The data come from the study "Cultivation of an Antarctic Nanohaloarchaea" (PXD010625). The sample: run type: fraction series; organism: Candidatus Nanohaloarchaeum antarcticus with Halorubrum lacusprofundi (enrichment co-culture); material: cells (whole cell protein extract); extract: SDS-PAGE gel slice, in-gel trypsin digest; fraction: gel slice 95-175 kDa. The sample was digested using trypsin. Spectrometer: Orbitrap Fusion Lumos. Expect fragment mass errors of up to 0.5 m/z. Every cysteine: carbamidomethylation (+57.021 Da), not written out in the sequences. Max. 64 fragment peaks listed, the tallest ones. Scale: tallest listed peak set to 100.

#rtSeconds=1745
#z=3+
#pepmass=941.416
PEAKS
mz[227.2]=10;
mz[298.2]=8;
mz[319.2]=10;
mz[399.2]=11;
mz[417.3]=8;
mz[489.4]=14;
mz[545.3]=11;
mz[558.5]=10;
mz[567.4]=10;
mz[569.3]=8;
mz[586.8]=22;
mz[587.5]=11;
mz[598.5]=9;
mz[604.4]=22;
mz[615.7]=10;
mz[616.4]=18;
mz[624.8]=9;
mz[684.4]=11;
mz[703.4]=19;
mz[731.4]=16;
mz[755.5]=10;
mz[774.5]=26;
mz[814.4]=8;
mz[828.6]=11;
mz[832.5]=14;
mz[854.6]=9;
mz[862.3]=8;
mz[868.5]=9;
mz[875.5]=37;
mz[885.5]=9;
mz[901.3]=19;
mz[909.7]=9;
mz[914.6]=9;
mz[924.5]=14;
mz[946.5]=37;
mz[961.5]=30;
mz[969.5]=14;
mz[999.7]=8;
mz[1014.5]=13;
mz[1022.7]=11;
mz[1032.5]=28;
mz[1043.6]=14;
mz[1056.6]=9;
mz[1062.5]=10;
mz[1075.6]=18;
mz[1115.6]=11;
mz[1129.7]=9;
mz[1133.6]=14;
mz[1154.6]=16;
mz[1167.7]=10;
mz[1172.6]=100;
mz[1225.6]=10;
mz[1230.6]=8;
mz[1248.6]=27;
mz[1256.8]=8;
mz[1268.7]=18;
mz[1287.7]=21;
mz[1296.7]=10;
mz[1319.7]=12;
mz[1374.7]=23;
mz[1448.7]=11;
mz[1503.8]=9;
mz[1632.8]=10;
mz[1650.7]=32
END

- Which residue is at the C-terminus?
  K, that is, lysine.

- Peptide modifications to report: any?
  No reportable modification.

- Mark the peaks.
  319.2 [y3 +DGK], 489.4 [y5 +AV], 604.4 [y6 +D], 703.4 [y7 +V], 774.5 [y8 +A], 875.5 [y9 +T], 946.5 [y10 +A], 1075.6 [y11 +E], 1172.6 [y12 +P], 1287.7 [y13 +D], 1374.7 [y14 +S], 1503.8 [y15 +E], 417.3 [b4], 545.3 [b5 +K], 616.4 [b6 +A], 731.4 [b7 +D], 832.5 [b8 +T], 961.5 [b9 +E], 1032.5 [b10 +A], 1133.6 [b11 +T], 567.4 [b11++], 1248.6 [b12 +D], 624.8 [b12++], 1319.7 [b13 +A], 1448.7 [b14 +E], 1650.7 [b16 +SD], 1167.7 [b23++], 1154.6 [y12-H2O], 399.2 [b4-H2O], 598.5 [b6-H2O], 814.4 [b8-H2O], 1014.5 [b10-H2O], 1115.6 [b11-H2O], 1230.6 [b12-H2O], 1632.8 [b16-H2O]

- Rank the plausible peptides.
  ADTEKADTEATDAESDPEATAVDAVDGK
Assignment confidence: 0.99